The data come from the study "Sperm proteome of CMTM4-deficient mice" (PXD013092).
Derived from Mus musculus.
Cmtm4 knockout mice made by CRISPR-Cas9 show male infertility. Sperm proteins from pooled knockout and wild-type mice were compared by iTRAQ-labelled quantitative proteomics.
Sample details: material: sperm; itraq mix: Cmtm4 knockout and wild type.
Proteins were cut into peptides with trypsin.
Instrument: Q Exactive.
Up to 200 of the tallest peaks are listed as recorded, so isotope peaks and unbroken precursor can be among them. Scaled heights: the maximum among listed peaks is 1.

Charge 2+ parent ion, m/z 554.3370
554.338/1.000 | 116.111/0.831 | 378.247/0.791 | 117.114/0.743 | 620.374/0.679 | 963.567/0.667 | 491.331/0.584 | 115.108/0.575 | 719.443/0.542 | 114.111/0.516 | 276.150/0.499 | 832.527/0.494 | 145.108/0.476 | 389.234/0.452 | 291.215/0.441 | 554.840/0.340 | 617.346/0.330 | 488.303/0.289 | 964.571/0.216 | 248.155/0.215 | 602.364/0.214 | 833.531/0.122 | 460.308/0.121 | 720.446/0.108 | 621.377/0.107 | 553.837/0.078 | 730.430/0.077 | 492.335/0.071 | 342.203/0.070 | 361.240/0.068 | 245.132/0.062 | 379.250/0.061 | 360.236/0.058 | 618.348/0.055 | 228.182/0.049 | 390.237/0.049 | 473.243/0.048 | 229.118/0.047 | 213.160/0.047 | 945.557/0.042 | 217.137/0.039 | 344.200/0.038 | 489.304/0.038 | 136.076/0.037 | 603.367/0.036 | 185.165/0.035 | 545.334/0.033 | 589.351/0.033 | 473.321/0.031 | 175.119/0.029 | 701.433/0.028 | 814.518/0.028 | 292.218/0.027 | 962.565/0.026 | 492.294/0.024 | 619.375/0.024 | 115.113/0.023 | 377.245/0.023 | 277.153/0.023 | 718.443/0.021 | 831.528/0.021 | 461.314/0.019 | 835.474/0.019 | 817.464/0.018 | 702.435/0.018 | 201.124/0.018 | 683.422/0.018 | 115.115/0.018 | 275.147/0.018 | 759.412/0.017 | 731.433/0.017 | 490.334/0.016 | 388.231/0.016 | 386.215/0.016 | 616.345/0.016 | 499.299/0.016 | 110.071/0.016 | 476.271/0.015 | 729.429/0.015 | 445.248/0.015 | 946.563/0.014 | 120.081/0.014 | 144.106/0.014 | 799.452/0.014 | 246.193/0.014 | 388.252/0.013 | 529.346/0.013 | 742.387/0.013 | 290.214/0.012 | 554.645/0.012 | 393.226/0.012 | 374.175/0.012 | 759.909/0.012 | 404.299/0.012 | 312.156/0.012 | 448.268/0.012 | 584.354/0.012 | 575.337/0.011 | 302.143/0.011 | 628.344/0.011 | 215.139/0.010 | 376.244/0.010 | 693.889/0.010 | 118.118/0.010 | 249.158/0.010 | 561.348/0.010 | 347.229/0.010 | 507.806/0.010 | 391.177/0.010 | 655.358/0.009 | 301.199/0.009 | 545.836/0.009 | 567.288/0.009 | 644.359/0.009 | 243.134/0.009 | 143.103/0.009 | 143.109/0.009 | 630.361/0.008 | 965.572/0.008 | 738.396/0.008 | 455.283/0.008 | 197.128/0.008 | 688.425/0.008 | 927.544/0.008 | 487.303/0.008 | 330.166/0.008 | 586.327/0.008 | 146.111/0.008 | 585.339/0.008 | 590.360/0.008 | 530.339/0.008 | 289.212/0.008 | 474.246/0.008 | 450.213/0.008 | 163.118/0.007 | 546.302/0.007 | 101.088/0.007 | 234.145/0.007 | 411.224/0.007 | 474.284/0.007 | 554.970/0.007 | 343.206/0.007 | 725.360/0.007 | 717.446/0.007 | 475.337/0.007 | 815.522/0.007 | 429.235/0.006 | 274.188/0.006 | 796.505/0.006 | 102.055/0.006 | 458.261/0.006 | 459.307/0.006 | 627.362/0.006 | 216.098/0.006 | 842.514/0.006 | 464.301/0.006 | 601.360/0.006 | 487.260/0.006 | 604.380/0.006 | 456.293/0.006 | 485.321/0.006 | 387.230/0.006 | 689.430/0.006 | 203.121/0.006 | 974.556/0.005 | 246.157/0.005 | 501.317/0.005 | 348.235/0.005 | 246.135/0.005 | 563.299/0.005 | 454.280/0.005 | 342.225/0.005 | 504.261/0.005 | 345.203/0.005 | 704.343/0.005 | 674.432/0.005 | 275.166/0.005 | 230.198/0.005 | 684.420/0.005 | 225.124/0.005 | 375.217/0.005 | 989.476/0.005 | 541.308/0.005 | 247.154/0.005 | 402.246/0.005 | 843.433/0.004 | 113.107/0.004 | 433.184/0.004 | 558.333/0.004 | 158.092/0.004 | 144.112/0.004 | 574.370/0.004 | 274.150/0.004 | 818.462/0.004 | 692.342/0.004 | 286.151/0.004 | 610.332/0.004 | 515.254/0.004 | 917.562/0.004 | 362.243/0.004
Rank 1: (itraq4)-MLVELSK(itraq4) [confident, 99%]
Modified residues: an iTRAQ 4-plex tag on the N-terminus and an iTRAQ 4-plex tag on K7; Chemical formula: C44[13C]6H90N10[15N]2O13S; Intensity explained: 83%; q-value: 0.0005; Organism: Mus musculus
Marked peaks: 291.215: y1, 378.247: y2, 491.331: y3, 620.374: y4, 719.443: y5, 832.527: y6, 276.150: b1, 389.234: b2, 488.303: b3, 617.346: b4, 730.430: b5, 817.464: b6, 274.188: y1-NH3, 360.236: y2-H2O, 473.321: y3-H2O, 602.364: y4-H2O, 701.433: y5-H2O, 814.518: y6-H2O, 799.452: b6-H2O, 248.155: a1, 361.240: a2, 460.308: a3, 589.351: a4, 702.435: a5, 545.334: precursor-H2O++, 554.338: precursor++, 185.165: LV-CO internal, 201.124: LS internal, 213.160: LV internal, 215.139: EL-CO internal, 225.124: EL-H2O internal, 229.118: VE internal, 243.134: EL internal, 312.156: ELS-H2O internal, 330.166: ELS internal, 342.203: LVE internal, 429.235: VELS internal, 102.055: immonium E, 145.108: intact tag, 114.111: reporter, 115.108: reporter, 115.113: reporter, 115.115: reporter, 116.111: reporter, 117.114: reporter, 118.118: reporter 13C, 146.111: intact tag 13C, 249.158: a1 13C, 277.153: b1 13C, 292.218: y1 13C, 343.206: LVE internal 13C, 362.243: a2 13C, 379.250: y2 13C, 390.237: b2 13C, 461.314: a3 13C, 489.304: b3 13C, 492.335: y3 13C, 545.836: precursor-H2O++ 13C, 554.840: precursor++ 13C, 590.360: a4 13C, 603.367: y4-H2O 13C, 618.348: b4 13C, 621.377: y4 13C, 720.446: y5 13C, 731.433: b5 13C, 815.522: y6-H2O 13C, 818.462: b6 13C, 833.531: y6 13C